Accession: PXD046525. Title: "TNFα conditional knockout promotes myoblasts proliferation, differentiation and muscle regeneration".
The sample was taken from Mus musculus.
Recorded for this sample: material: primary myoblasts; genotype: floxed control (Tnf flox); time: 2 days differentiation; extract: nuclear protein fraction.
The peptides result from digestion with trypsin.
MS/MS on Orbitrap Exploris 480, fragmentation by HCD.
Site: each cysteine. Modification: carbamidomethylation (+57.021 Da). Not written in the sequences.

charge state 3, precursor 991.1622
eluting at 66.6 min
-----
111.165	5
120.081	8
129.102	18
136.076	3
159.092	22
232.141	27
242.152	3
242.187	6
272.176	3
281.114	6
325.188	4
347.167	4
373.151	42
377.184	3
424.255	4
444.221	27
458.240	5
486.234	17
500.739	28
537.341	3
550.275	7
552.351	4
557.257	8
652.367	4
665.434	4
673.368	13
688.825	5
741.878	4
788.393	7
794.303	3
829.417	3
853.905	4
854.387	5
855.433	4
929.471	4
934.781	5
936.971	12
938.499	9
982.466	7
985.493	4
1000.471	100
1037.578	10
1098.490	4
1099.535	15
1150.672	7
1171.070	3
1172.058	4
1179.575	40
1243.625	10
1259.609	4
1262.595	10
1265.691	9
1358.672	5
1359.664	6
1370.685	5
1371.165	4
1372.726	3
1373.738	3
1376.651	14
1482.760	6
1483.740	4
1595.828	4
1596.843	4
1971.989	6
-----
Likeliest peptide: GEWIKPGAVVIDCGINYVPDDTKPN[+0.9840]GR - 99%
PTMs: deamidation on N25
Chemical formula: C131H203N35O42S
Share of listed intensity explained: 82%
Bond coverage: 17 of 26
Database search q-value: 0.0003
From protein: C-1-tetrahydrofolate synthase, cytoplasmic (Mthfd1, Q922D8)
Neutral mass: 2970.465 Da
Order not shown by the fragments: G1-W3, P6-V9, C13-G14, P19-D20, T22-K23, G26-R27
Labelled peaks: imm. Y (136.076), imm. W (159.092), y(2)+ (232.141), internal-IK (242.187), internal-PGAV (325.188), y(3)+ (347.167), b(3)+ (373.151), internal-NYV (377.184), internal-PGAVV (424.255), y(4)+ (444.221), a(4)+ (458.240), b(4)+ (486.234), y(9)++ (500.739), internal-PGAVVI (537.341), y(10)++ (550.275), internal-PDDTK (557.257), y(6)+ (673.368), y(12)++ (688.825), b(14)++ (741.878), y(7)+ (788.393), y(15)++ (853.905), b(16)++ (855.433), b(17)++ (936.971), b(9)+ (938.499), y(9)-H2O+ (982.466), prec-NH3+++ (985.493), y(9)+ (1000.471), b(10)+ (1037.578), y(10)+ (1099.535), b(11)+ (1150.672), y(22)-NH3++ (1171.070), y(22)++ (1179.575), y(23)++ (1243.625), y(11)+ (1262.595), b(12)+ (1265.691), b(25)++ (1370.685), y(12)+ (1376.651), b(14)+ (1482.760), b(15)+ (1595.828), b(15)+ isotope (1596.843), b(18)+ (1971.989)